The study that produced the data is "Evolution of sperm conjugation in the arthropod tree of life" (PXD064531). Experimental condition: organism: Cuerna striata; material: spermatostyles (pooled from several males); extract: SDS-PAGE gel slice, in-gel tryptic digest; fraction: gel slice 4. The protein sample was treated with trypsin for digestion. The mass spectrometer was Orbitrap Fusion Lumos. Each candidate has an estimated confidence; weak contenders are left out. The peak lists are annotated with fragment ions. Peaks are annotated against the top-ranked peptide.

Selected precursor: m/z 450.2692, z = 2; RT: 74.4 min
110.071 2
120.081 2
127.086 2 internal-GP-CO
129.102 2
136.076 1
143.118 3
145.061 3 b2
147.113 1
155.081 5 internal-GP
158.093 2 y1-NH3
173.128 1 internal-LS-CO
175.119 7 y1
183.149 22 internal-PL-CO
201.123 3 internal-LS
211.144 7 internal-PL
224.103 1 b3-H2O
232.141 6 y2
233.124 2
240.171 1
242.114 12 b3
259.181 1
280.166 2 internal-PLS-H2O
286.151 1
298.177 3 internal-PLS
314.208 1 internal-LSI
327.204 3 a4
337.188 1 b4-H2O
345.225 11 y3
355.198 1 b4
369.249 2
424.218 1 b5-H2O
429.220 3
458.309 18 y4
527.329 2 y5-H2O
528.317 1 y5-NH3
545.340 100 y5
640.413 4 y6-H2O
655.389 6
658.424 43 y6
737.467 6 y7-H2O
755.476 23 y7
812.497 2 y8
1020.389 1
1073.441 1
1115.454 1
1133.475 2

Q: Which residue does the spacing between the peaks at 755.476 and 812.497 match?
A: The residue mass of glycine (G) is 57.021, which matches the gap of 57.021.

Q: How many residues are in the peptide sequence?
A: 9 amino acid residues.

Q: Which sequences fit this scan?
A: SGPLSILGR
Probability correct: 0.99

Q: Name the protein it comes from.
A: Superoxide dismutase copper/zinc binding domain-containing protein (g.35013, A0A1B6FBH4, Cuerna arida), residues 71 to 79.

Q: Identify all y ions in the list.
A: y1, y2, y3, y4, y5, y6, y7 and y8.